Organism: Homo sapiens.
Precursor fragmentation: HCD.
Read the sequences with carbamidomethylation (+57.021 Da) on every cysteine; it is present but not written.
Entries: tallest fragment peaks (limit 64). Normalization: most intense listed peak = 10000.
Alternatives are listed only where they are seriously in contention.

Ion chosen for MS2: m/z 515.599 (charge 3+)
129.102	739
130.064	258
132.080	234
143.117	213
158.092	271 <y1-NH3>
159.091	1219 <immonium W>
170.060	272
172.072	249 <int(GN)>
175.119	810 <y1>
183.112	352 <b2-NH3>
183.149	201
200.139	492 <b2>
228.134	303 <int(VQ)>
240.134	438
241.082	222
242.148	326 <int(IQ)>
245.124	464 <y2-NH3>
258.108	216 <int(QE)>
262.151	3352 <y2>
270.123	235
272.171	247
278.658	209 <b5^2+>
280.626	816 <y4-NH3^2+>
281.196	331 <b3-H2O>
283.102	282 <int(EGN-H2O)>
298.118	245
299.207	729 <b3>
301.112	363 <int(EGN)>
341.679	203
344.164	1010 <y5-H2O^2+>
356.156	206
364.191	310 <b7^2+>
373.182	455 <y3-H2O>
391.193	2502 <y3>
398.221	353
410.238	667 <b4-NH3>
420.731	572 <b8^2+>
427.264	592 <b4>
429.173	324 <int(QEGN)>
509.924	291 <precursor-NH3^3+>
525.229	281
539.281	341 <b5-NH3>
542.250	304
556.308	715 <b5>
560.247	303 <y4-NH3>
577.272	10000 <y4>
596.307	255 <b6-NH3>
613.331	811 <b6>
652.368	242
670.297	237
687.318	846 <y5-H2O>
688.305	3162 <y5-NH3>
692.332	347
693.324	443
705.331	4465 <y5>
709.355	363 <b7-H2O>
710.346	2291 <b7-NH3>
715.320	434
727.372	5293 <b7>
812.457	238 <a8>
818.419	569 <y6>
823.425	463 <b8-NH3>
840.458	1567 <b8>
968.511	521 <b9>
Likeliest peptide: KAVQEGNIQWESR
Estimated confidence: 99%
Other possibilities: nothing close
Modified residues: none
Chemical formula: C66H105N21O22
Intensity explained: 89%
Cleavages seen: 11 of 12
Species: Homo sapiens
Measured neutral mass: 1543.775 Da